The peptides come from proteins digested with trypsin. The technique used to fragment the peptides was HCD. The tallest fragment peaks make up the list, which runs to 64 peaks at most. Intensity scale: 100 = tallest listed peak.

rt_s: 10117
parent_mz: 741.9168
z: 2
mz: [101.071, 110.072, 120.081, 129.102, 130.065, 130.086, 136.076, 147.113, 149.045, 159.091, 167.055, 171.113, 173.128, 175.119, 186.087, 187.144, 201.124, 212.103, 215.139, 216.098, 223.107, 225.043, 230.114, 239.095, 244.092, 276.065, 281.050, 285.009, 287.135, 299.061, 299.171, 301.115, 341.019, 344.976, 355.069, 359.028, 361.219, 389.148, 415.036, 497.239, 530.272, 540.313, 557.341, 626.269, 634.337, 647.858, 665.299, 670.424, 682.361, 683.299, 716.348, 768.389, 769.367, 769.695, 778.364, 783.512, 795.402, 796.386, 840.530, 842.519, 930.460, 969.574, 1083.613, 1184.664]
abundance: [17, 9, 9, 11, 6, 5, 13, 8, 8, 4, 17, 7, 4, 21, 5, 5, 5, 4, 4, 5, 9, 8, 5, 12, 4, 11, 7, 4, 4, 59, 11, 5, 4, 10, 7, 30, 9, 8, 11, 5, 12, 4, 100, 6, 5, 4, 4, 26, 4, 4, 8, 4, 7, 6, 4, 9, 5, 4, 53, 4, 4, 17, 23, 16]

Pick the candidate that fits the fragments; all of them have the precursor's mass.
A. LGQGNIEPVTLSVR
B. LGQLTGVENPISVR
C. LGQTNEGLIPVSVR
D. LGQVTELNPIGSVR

LGQTNEGLIPVSVR, listed as C. Matched b and y ions: 5 for A, 5 for B, 11 for C and 5 for D.

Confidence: confident
Labelled peaks: y5 (557.341); y8 (840.530); y6 (670.424); y10 (1083.613); y1 (175.119); imm(Q) (101.071); y9 (969.574); y11 (1184.664); b3 (299.171); y7 (783.512); y3 (361.219); b2 (171.113); internal-QT (230.114); b5-NH3 (497.239); internal-NEG (301.115); internal-TN (216.098); b8-H2O (795.402); internal-GQ (186.087); internal-QT-H2O (212.103); b8-NH3 (796.386); y5-NH3 (540.313); internal-NE (244.092); y12-H2O++ (647.858); internal-GQT (287.135); b7-NH3 (683.299)